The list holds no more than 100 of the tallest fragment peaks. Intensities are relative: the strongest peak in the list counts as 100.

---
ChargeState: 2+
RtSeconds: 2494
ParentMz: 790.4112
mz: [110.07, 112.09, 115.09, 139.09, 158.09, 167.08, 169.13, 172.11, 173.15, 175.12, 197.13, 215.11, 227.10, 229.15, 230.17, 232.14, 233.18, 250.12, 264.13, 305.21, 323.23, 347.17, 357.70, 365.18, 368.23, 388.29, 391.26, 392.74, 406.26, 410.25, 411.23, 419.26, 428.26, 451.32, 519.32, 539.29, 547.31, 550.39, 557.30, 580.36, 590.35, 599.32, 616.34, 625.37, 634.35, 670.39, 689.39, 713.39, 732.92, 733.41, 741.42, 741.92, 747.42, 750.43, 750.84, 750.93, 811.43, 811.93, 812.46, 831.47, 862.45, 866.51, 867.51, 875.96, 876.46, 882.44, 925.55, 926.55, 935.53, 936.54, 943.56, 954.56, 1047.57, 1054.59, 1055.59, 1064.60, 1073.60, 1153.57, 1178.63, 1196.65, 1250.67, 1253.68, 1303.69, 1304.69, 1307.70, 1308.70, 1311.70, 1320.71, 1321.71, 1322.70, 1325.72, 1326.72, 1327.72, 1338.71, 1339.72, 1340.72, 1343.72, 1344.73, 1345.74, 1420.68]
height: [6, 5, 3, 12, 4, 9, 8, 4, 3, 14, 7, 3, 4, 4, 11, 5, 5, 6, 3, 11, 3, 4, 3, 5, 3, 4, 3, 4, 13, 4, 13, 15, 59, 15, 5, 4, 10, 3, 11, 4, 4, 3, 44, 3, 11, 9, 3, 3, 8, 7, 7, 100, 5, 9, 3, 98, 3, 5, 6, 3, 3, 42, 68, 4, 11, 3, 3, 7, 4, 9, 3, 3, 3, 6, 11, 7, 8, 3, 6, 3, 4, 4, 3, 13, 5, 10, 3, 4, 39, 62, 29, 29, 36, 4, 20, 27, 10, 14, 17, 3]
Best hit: (tmtpro)-NQS(ph)PVLEPVGR (prob. 0.99)
Modifications: a TMTpro tag on the N-terminus and phosphorylation on S3
Formula: C59[13C]7H112N17[15N]2O23P
Theoretical neutral mass: 1578.8092 Da
Precursor mass error: -0.8 ppm
Intensity explained: 24%
Bonds covered: 8 of 10
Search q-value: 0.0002
Protein: Ribosomal protein S6 kinase alpha-3 (RPS6KA3, P51812)
Species: Homo sapiens
Assigned peaks:
175.12,y_1
232.14,y_2
428.26,y_4
557.30,y_5
670.39,y_6
866.51,y_8
419.26,b_1
547.31,b_2
158.09,y_1-NH3
215.11,y_2-NH3
410.25,y_4-H2O
411.23,y_4-NH3
539.29,y_5-H2O
935.53,y_9-H3PO4
616.34,b_3-H3PO4
713.39,b_4-H3PO4
812.46,b_5-H3PO4
925.55,b_6-H3PO4
1054.59,b_7-H3PO4
391.26,a_1
519.32,a_2
741.42,p-H3PO4(2+)
112.09,imm R-NH3
305.21,intact tag

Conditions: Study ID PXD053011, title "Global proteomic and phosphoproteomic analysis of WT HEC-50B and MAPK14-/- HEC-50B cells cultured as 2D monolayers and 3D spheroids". In terms of species, the sample is from Homo sapiens. enzyme=trypsin. The spectra come from Orbitrap Exploris 480, and fragmentation was by HCD.